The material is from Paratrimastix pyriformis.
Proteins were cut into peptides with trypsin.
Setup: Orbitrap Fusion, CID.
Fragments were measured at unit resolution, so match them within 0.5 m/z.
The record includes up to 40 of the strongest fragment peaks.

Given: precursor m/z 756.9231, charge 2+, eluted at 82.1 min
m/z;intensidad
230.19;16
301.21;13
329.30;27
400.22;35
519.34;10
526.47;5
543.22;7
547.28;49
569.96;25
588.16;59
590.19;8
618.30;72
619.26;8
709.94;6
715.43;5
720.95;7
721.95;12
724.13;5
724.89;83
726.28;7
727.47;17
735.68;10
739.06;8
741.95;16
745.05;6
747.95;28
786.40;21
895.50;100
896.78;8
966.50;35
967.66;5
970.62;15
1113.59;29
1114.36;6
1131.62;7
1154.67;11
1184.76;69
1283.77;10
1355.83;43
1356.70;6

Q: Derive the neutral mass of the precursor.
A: A neutral mass of 1511.832 Da follows from (m/z − 1.00728) × 2.

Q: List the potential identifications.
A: (+229.16)-VAFAPAPSPSPSR
ID confidence: almost certain

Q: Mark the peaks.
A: y9 895.50 | b4 618.30 | y12 1184.76 | b3 547.28 | b2 400.22 | y10 966.50 | y11 1113.59 | prec-H2O²⁺ 747.95 | b1 329.30 | b6 786.40 | y7 727.47 | b8 970.62 | a1 301.21 | b10 1154.67 | a3 519.34 | b4 iso1 619.26 | y5 543.22 | y5-NH3 526.47 | b5 715.43 | y10 iso1 967.66

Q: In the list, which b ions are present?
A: b1, b2, b3, b4, b5, b6, b8 and b10.

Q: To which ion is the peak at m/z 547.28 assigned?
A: Peak at m/z 547.28, assigned b3: the first 3 residues (VAF), charge 1+.

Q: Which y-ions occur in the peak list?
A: y5, y7, y9, y10, y11 and y12.

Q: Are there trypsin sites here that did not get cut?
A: Zero missed sites.